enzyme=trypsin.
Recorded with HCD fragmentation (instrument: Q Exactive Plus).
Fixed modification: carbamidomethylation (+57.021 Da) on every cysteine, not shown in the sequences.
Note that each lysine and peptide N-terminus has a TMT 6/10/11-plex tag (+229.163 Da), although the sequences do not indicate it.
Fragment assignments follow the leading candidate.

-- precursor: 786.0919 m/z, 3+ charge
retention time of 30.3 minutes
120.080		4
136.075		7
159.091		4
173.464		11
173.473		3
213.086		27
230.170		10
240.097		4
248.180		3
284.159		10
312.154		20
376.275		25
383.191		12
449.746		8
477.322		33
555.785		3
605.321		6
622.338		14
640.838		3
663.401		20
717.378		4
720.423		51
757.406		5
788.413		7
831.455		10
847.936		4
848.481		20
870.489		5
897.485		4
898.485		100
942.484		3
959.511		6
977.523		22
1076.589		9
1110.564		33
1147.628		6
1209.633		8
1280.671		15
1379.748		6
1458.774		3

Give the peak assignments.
{"376.275": "y1", "477.322": "y2", "663.401": "y3", "720.423": "y4", "848.481": "y5", "977.523": "y6", "1076.589": "y7", "1147.628": "y8", "1458.774": "y11", "622.338": "b4", "898.485": "b6", "1110.564": "b8", "1209.633": "b9", "1280.671": "b10", "1379.748": "b11", "831.455": "y5-NH3", "959.511": "y6-H2O", "870.489": "a6", "213.086": "internal PD", "312.154": "internal PDV", "383.191": "internal PDVA", "136.075": "Imm-Y", "159.091": "Imm-W", "230.170": "intact tag"}

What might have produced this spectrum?
YGATYLPDVAVEQGWTK (99%)

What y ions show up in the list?
y1, y2, y3, y4, y5, y6, y7, y8 and y11.

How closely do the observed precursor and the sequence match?
Referenced to the computed m/z of 786.0912, the error is +0.9 ppm.

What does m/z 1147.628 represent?
The identity of the m/z 1147.628 peak is y8: the last 8 residues (AVEQGWTK), charge 1+.